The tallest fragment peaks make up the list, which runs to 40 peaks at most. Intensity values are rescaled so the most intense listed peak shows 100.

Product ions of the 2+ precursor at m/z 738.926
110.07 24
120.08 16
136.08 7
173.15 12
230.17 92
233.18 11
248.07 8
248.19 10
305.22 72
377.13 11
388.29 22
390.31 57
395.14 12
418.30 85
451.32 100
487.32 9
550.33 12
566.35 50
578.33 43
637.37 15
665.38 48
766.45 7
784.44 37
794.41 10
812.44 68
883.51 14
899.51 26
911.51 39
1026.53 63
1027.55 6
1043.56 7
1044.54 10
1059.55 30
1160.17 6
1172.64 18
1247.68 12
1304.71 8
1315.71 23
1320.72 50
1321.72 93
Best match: [+304.2071]-LC[+57.0215]SFVDK[+304.2071]
P(correct): 95%
Theoretical neutral mass: 1475.8303 Da
Intensity explained: 62%
Backbone bonds with an ion: 5 of 6
Source protein: Serine/threonine-protein kinase MRCK beta (Cdc42bpb, Q7TT50)
Position in protein: 783-789
Protein's organism: Mus musculus
Measured neutral mass: 1475.837 Da
Residues the ladder does not order: S3-F4
Annotated peaks:
110.07 24 ?
120.08 16 imm(F)
136.08 7 ?
173.15 12 ?
230.17 92 ?
233.18 11 ?
248.07 8 internal C[+57.0215]S
248.19 10 ?
305.22 72 tag ion
377.13 11 internal C[+57.0215]SF-H2O
388.29 22 ?
390.31 57 a(1)
395.14 12 internal C[+57.0215]SF
418.30 85 b(1)
451.32 100 y(1)
487.32 9 ?
550.33 12 a(2)
566.35 50 y(2)
578.33 43 b(2)
637.37 15 a(3)
665.38 48 ?
766.45 7 ?
784.44 37 a(4)
794.41 10 b(4)-H2O
812.44 68 b(4)
883.51 14 a(5)
899.51 26 y(5)
911.51 39 b(5)
1026.53 63 b(6)
1027.55 6 ?
1043.56 7 ?
1044.54 10 ?
1059.55 30 y(6)
1160.17 6 ?
1172.64 18 ?
1247.68 12 ?
1304.71 8 ?
1315.71 23 ?
1320.72 50 ?
1321.72 93 ?

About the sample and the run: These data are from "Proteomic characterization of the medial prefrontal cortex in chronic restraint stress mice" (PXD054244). The sample was prepared from Mus musculus. Recorded for this sample: material: medial prefrontal cortex. Proteins were proteolysed with trypsin. Acquired on Orbitrap Fusion Lumos.